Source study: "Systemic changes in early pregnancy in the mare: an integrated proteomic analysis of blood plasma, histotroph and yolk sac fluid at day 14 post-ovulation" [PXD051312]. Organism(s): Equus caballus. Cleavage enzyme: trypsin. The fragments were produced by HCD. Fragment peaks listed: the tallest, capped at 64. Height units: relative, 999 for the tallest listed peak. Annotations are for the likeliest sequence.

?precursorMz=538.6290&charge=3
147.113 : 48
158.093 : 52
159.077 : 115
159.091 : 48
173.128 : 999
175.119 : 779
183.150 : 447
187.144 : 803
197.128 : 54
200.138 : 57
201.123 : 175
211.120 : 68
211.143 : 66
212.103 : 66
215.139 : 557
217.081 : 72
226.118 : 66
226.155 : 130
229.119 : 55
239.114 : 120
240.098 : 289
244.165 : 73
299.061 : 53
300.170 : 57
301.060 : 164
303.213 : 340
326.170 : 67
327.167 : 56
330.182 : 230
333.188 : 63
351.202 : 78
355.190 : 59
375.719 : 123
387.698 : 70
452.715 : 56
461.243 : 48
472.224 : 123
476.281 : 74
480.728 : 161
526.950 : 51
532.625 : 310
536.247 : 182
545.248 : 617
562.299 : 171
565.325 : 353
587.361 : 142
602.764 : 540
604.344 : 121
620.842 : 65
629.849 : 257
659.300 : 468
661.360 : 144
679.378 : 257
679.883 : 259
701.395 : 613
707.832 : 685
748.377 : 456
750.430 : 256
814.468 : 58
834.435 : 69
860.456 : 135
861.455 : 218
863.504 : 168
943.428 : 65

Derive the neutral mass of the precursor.
1612.865 Da, from (m/z − 1.00728) × 3.

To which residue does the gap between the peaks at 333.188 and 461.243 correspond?
Spacing 128.055 -> glutamine (Q), residue mass 128.059.

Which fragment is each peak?
ion	m/z
y1	175.12
y3	333.19
y4	461.24
y6	661.36
y8	860.46
y10++	565.33
y11++	629.85
y12++	679.38
y1-NH3	158.09
y11-H2O++	620.84
b2-H2O	239.11
b2-NH3	240.10
precursor-H2O+++	532.63
y12++ isotope	679.88

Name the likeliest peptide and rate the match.
* QQVELRAQSLQSAR | 0.99

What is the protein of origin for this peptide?
Periplakin (PPL, F7DK11), residues 716 to 729.

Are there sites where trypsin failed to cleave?
n = 1; after R6.